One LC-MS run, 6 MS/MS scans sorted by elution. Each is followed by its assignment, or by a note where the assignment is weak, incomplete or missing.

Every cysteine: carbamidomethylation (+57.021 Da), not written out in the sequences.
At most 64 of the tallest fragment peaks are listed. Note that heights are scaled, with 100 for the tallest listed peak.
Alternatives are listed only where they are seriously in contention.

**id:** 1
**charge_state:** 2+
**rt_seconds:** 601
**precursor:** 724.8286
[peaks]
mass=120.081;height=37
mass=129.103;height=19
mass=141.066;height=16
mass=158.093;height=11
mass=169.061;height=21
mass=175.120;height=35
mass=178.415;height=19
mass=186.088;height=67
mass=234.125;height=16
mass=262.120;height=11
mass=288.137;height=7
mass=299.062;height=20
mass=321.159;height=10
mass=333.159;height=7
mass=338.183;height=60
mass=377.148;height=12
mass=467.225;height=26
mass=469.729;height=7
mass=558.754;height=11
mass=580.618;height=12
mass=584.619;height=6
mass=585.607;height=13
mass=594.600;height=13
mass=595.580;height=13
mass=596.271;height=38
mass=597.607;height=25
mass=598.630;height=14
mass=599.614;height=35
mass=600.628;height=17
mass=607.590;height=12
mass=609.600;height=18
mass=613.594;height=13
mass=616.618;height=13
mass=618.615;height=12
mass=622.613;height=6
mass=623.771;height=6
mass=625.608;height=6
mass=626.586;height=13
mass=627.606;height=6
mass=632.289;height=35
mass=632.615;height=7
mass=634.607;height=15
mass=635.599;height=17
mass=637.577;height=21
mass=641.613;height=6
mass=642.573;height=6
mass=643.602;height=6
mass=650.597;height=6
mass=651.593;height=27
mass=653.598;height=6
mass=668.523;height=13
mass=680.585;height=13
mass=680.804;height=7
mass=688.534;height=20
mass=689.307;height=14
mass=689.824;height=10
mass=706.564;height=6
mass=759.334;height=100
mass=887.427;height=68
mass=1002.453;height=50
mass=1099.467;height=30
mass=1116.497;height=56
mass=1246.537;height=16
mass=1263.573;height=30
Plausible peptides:
#1 ANFNDKYEEYR | 0.99
Calculated mass: 1447.6368 Da
Explained intensity: 60%
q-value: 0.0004
Peak labels: 120.08 = imm. F, 158.09 = a_2, 169.06 = b_2-NH3, 175.12 = y_1, 186.09 = b_2, 234.13 = internal NF-CO, 262.12 = internal NF, 321.16 = y_2-NH3, 333.16 = b_3, 338.18 = y_2, 377.15 = internal FND, 467.23 = y_3, 558.75 = y_8 2+, 596.27 = y_4, 623.77 = y_9-NH3 2+, 632.29 = y_9 2+, 680.80 = y_10-NH3 2+, 689.31 = y_10 2+, 759.33 = y_5, 887.43 = y_6, 1002.45 = y_7, 1099.47 = y_8-NH3, 1116.50 = y_8, 1246.54 = y_9-NH3, 1263.57 = y_9

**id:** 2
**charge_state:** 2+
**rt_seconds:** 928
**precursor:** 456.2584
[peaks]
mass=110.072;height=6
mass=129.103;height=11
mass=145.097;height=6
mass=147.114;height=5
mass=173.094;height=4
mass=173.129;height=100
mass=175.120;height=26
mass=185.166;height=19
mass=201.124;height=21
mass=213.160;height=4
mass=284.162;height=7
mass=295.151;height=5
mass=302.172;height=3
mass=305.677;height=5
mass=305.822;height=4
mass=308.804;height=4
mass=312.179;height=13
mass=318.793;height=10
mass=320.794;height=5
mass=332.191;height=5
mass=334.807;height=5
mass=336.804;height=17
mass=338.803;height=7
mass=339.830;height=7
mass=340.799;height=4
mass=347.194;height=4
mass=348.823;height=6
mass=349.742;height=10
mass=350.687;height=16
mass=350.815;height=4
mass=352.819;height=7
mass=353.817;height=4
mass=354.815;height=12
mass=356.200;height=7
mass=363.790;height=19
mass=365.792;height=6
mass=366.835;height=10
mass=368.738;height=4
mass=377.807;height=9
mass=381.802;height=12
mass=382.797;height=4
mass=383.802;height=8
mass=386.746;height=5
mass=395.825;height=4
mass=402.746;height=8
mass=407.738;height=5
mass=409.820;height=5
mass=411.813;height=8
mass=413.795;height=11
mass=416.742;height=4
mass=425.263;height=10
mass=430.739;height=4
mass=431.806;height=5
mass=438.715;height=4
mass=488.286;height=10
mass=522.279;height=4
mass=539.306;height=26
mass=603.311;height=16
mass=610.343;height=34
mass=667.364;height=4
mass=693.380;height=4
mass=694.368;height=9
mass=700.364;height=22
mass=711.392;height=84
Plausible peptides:
#1 SLTANLHR | 0.99
Calculated mass: 910.4985 Da
Explained intensity: 52%
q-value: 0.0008
Peak labels: 110.07 = imm. H, 145.10 = internal TA-CO, 173.09 = internal TA, 173.13 = a_2, 175.12 = y_1, 201.12 = b_2, 284.16 = b_3-H2O, 295.15 = y_2-NH3, 302.17 = b_3, 305.68 = y_5 2+, 312.18 = y_2, 347.19 = y_6-H2O 2+, 356.20 = y_6 2+, 425.26 = y_3, 522.28 = y_4-NH3, 539.31 = y_4, 610.34 = y_5, 693.38 = y_6-H2O, 694.37 = y_6-NH3, 711.39 = y_6

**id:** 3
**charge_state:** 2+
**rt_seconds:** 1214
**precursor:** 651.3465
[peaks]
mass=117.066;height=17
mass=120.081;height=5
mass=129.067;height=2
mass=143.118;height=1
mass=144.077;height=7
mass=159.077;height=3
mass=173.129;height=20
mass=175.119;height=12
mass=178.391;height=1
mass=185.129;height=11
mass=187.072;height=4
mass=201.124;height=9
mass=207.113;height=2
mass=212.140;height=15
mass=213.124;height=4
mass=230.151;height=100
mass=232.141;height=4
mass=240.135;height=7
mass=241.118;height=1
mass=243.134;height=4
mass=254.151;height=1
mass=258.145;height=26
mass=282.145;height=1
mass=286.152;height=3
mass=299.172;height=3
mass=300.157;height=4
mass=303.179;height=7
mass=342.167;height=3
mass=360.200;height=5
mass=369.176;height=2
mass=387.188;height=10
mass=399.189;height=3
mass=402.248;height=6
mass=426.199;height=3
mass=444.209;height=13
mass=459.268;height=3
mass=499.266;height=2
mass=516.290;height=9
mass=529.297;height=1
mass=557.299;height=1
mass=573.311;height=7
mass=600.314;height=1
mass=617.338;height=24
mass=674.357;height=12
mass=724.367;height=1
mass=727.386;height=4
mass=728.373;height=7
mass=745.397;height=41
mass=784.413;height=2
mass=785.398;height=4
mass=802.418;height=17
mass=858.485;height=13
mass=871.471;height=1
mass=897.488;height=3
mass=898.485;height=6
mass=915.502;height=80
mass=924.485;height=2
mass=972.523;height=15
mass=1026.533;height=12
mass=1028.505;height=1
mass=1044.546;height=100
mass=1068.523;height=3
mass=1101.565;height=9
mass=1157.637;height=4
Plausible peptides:
#1 GSLGELQQRGEK | 0.40
#2 GSLEGQLQRGEK | 0.15
Peak labels for the leading candidate: 117.07 = a_2, 159.08 = internal GE-CO, 173.13 = internal SL-CO, 187.07 = internal GE, 201.12 = internal SL, 230.15 = a_3, 240.14 = b_3-H2O, 243.13 = internal EL, 258.15 = b_3, 282.15 = internal LGE-H2O, 300.16 = internal LGE, 387.19 = internal SLGE, 426.20 = b_5-H2O, 444.21 = b_5, 529.30 = a_6, 557.30 = b_6, 600.31 = y_5-NH3, 617.34 = y_5, 727.39 = y_6-H2O, 728.37 = y_6-NH3, 745.40 = y_6, 858.49 = y_7, 1026.53 = b_10, 1044.55 = y_9, 1157.64 = y_10

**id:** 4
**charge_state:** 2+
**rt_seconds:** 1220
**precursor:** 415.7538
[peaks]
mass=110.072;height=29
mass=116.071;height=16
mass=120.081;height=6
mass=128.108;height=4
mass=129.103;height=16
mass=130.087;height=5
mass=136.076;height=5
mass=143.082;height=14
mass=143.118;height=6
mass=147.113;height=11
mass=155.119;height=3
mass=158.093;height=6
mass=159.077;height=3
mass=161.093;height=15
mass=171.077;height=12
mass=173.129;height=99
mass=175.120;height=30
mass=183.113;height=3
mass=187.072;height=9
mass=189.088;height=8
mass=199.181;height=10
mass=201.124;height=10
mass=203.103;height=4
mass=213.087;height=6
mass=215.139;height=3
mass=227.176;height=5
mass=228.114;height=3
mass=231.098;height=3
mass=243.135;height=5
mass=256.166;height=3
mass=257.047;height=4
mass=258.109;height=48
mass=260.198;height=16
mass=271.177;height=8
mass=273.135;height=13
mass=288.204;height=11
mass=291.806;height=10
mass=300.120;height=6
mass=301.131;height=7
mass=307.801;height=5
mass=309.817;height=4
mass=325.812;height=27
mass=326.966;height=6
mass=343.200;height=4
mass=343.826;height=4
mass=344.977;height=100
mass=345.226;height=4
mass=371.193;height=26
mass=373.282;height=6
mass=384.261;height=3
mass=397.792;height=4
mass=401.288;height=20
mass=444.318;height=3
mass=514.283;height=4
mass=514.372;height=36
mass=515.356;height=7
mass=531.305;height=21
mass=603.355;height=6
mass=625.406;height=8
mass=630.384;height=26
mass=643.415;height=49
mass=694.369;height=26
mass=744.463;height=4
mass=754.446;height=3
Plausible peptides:
#1 TVDAALIK | 0.95
Calculated mass: 829.4909 Da
Explained intensity: 32%
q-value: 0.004
Peak labels: 129.10 = y_1-H2O, 130.09 = y_1-NH3, 147.11 = y_1, 173.13 = a_2, 183.11 = b_2-H2O, 201.12 = b_2, 256.17 = internal AAL, 258.11 = internal DAA, 260.20 = y_2, 371.19 = internal DAAL, 373.28 = y_3, 444.32 = y_4, 515.36 = y_5, 630.38 = y_6

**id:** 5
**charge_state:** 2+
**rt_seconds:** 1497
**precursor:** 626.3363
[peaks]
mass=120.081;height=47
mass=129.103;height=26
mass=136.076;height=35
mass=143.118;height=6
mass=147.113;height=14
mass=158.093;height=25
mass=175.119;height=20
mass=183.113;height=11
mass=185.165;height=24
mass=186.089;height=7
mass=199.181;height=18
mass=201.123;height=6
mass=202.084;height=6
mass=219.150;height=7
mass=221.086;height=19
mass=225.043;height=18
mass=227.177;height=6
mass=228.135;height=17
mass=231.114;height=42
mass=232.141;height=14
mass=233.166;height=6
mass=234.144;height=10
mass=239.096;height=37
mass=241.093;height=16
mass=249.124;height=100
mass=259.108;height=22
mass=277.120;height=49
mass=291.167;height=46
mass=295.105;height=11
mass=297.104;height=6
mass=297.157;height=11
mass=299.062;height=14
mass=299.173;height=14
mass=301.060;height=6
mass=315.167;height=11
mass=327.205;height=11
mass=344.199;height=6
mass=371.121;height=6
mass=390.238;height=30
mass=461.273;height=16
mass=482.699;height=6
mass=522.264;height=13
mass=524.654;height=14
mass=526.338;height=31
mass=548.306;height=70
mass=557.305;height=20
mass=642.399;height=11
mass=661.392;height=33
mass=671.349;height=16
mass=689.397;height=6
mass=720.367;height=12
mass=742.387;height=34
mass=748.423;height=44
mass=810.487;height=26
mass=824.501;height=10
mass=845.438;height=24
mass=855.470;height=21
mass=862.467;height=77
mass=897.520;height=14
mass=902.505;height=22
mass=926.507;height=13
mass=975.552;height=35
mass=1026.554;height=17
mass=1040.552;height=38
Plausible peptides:
#1 EFINSISAVGSK | 0.99
Calculated mass: 1250.6507 Da
Explained intensity: 50%
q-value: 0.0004
Species: Arabidopsis thaliana
Peak labels: 120.08 = imm. F, 129.10 = y_1-H2O, 147.11 = y_1, 183.11 = internal SI-H2O, 201.12 = internal SI, 202.08 = internal NS, 228.14 = internal IN, 234.14 = y_2, 249.12 = a_2, 259.11 = b_2-H2O, 277.12 = b_2, 291.17 = y_3, 297.16 = internal INS-H2O, 315.17 = internal INS, 390.24 = y_4, 461.27 = y_5, 548.31 = y_6, 661.39 = y_7, 748.42 = y_8, 845.44 = y_9-NH3, 862.47 = y_9, 975.55 = y_10

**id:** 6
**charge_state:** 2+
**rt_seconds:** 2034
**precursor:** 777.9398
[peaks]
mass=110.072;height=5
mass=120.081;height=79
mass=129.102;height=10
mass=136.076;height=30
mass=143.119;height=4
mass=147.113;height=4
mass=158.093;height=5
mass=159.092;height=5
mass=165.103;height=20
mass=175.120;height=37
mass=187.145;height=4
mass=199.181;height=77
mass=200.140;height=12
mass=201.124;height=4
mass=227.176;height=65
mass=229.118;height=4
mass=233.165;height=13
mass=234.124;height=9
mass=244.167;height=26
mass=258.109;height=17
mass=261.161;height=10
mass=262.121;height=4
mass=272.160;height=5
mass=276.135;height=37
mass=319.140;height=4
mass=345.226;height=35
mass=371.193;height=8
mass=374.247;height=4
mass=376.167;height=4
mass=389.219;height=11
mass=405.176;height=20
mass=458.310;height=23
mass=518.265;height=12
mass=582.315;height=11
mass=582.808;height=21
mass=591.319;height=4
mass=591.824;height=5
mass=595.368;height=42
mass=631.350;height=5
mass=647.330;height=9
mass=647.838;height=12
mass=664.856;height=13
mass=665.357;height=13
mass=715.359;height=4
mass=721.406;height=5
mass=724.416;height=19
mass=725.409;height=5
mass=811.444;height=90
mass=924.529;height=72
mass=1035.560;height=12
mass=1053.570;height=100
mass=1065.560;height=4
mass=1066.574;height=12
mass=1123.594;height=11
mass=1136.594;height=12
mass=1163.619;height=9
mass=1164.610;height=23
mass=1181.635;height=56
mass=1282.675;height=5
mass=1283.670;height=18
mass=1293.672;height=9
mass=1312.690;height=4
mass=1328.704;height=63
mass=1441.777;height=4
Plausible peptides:
#1 ILFQELSEHLGIR | 0.99
Calculated mass: 1553.8566 Da
Explained intensity: 80%
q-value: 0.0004
Peak labels: 110.07 = imm. H, 120.08 = imm. F, 158.09 = y_1-NH3, 175.12 = y_1, 199.18 = a_2, 201.12 = internal LS, 227.18 = b_2, 233.17 = internal LF-CO, 258.11 = internal QE, 261.16 = internal LF, 276.14 = internal FQ, 345.23 = y_3, 371.19 = internal QEL, 374.25 = b_3, 389.22 = internal LFQ, 405.18 = internal FQE, 458.31 = y_4, 518.27 = internal LFQE, 582.32 = y_10-H2O 2+, 582.81 = y_10-NH3 2+, 591.32 = y_10 2+, 591.82 = y_10 2+ 13C, 595.37 = y_5, 631.35 = b_5, 664.86 = y_11 2+, 665.36 = y_11 2+ 13C, 721.41 = y_12 2+, 724.42 = y_6, 811.44 = y_7, 924.53 = y_8, 1035.56 = y_9-H2O, 1053.57 = y_9, 1163.62 = y_10-H2O, 1164.61 = y_10-NH3, 1181.64 = y_10, 1328.70 = y_11, 1441.78 = y_12

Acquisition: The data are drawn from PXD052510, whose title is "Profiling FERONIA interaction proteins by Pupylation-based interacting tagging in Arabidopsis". Derived from Arabidopsis thaliana. Sample conditions: strain: Col-0; extract: anti-FLAG immunoprecipitation of pupylated proteins. Digestion: trypsin. Tandem mass spectra were obtained on Orbitrap Fusion Lumos by means of HCD fragmentation.